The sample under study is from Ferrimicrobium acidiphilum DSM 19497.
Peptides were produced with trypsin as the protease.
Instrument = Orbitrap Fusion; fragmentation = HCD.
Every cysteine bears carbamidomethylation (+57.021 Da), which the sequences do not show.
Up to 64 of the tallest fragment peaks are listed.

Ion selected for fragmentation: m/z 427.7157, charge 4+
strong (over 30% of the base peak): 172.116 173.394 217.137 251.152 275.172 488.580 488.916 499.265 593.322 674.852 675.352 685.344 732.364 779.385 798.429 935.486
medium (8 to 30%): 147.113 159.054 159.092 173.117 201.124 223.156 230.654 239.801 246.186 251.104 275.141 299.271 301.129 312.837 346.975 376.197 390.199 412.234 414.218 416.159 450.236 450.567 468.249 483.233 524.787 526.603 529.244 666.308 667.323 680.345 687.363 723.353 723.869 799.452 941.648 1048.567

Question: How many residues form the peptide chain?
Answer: 14 residues long.

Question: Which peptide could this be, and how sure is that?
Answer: MIDYHLHLWSHGAK
Confidence: near certain, 99%

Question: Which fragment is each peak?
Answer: y1 147.113, immonium W 159.092, y2-NH3 201.124, a2 217.137, internal-HL-CO 223.156, internal-HL 251.152, y3 275.172, internal-YH 301.129, y4 412.234, internal-YHL 414.218, internal-DYH 416.159, y11^3 450.236, y11^3 M+1 450.567, y8^2 468.249, y12^3 488.580, y12^3 M+1 488.916, y5 499.265, y9^2 524.787, internal-IDYH 529.244, y10^2 593.322, y11^2 674.852, y11^2 M+1 675.352, y6 685.344, y12-H2O^2 723.353, y12^2 732.364, y7 798.429, y8 935.486, y9 1048.567

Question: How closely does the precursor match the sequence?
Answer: The error is -0.8 ppm relative to the theoretical m/z of 427.7161.

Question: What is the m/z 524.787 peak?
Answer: m/z 524.787 is labelled y9^2, which refers to the last 9 residues (LHLWSHGAK), charge 2+.

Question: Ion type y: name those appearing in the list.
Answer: y1, y3, y4, y5, y6, y7, y8, y9, y10, y11 and y12.